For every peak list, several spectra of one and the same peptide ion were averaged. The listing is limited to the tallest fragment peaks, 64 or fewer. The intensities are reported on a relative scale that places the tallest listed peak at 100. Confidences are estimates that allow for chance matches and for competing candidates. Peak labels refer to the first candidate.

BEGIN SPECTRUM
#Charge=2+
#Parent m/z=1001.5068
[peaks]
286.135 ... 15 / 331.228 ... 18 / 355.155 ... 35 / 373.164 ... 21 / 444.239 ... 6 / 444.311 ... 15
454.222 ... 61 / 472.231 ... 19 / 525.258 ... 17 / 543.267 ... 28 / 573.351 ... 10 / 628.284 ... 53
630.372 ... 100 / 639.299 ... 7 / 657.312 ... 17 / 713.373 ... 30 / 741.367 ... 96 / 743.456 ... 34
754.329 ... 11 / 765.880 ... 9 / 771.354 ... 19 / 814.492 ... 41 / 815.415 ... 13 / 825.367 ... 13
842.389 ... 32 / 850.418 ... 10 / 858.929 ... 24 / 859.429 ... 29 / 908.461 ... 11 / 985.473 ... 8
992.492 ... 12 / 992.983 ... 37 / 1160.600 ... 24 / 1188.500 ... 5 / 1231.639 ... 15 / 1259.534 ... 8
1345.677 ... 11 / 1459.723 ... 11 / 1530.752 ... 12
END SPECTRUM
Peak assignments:
y3 +AIK: 331.228
y4 +L: 444.311
y5 +E: 573.351
y6 +G: 630.372
y7 +I: 743.456
y8 +A: 814.492
y10 +C[Carbamidomethyl]W: 1160.600
y11 +A: 1231.639
y12 +N: 1345.677
y13 +N: 1459.723
y14 +A: 1530.752
y14²⁺: 765.880
y15²⁺ +V: 815.415
y16²⁺ +S: 858.929
y17²⁺ +V: 908.461
b3 +DAV: 286.135
b4 +S: 373.164
b5 +V: 472.231
b6 +A: 543.267
b7 +N: 657.312
b8 +N: 771.354
b9 +A: 842.389
b11 +C[Carbamidomethyl]W: 1188.500
b12 +A: 1259.534
y16-NH3²⁺: 850.418
b4-H2O: 355.155
b5-H2O: 454.222
b6-H2O: 525.258
b7-H2O: 639.299
b8-NH3: 754.329
b9-NH3: 825.367
a5: 444.239
parent-H2O²⁺: 992.492
parent-NH3²⁺: 992.983
y16²⁺ M+1: 859.429
Match: DAVSVANNAC[Carbamidomethyl]WAIGELAIK, probability 99%
Mods: carbamidomethylation on C10 | Calculated monoisotopic mass: 2000.9990 Da | Backbone bonds with an ion: 14 of 18 | Residues the ladder does not order: D1-A2, C10-W11, A17-K19

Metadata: In terms of species, the sample is from Zea mays. Which fragmentation method? CID.